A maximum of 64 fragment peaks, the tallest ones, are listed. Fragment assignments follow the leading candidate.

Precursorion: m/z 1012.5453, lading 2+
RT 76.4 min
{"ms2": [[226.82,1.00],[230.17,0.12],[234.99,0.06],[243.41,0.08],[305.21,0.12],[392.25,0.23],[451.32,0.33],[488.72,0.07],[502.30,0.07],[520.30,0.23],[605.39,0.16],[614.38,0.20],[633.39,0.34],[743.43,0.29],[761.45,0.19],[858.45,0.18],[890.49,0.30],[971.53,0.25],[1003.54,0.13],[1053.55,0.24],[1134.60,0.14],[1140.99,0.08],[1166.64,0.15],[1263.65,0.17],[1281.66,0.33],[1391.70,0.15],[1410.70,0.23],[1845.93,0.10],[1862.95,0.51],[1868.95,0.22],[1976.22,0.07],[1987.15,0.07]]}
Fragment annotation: tag ion at 305.21; b1 at 392.25; y1 at 451.32; b2-H2O at 502.30; b2 at 520.30; a3 at 605.39; y2 at 614.38; b3 at 633.39; y3 at 743.43; b4 at 761.45; y4 at 858.45; b5 at 890.49; y5 at 971.53; parent-H2O++ at 1003.54; b6 at 1053.55; y6 at 1134.60; b7 at 1166.64; y7 at 1263.65; b8 at 1281.66; y8 at 1391.70; b9 at 1410.70
Candidate peptides:
1) [TMTpro]-SQIQEYLDEYK[TMTpro] [almost certain]
Modified residues: a TMTpro tag on the N-terminus and a TMTpro tag on K11; Molecular formula: C79[13C]14H144N16[15N]4O29; Theoretical neutral mass: 2023.0759 Da; Precursor error: +0.1 ppm; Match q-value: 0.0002; Protein: 4-hydroxyphenylpyruvate dioxygenase (Bd3543, Q6MHJ8); Location: 224-234; Species: Bdellovibrio bacteriovorus; Observed mass: 2023.076 Da

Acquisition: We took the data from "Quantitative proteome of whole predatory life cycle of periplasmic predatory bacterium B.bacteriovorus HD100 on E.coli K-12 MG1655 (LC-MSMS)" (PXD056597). The analysed material came from Bdellovibrio bacteriovorus HD100. Sample details: strain: HD100 and K-12 MG1655; material: cell pellet; genotype: wild type; medium: Ca/HEPES buffer. Proteins were cut into peptides with trypsin. Mass spectrometer: Orbitrap Fusion Lumos.